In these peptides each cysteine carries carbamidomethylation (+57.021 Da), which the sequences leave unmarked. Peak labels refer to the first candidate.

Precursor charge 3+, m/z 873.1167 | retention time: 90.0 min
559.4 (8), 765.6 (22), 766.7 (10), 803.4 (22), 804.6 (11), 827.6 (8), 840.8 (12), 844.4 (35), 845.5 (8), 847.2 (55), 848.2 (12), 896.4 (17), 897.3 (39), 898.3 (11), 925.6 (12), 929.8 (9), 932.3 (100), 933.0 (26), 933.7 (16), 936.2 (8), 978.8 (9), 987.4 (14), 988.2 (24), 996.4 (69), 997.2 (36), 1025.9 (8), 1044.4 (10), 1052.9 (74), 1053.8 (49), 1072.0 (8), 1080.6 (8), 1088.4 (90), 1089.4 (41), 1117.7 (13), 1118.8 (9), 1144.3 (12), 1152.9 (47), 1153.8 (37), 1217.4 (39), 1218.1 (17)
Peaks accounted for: 803.4 (y8), 1117.7 (y11), 765.6 (y15(2+)), 847.2 (y16(2+)), 896.4 (y17(2+)), 996.4 (y19(2+)), 1052.9 (y20(2+)), 1152.9 (y22(2+)), 1217.4 (y23(2+)), 844.4 (y24(3+)), 925.6 (b9), 932.3 (y18(2+) or y9), 1088.4 (y21(2+) or b10), 804.6 (y8 iso1), 1118.8 (y11 iso1)
Peptide call: SPEEALQAVYGLIEGKEPSNVGTTK
Reliability: probable
Modified residues: none
Elemental formula: C114H185N29O41
Monoisotopic mass: 2616.3283 Da
Precursor mass error: -0.0 ppm
Explained intensity: 58%
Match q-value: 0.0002
Measured neutral mass: 2616.328 Da
Residues whose order the peaks leave open: E4-A5, Q7-A8, G11-E14, G15-E17, P18-K25

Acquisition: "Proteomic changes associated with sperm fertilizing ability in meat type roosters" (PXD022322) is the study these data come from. Biological source: Gallus gallus. Conditions of this sample: material: spermatozoa. Proteolytic enzyme: trypsin. Measured on LTQ Orbitrap Velos. Fragment m/z values are accurate only to about 0.5.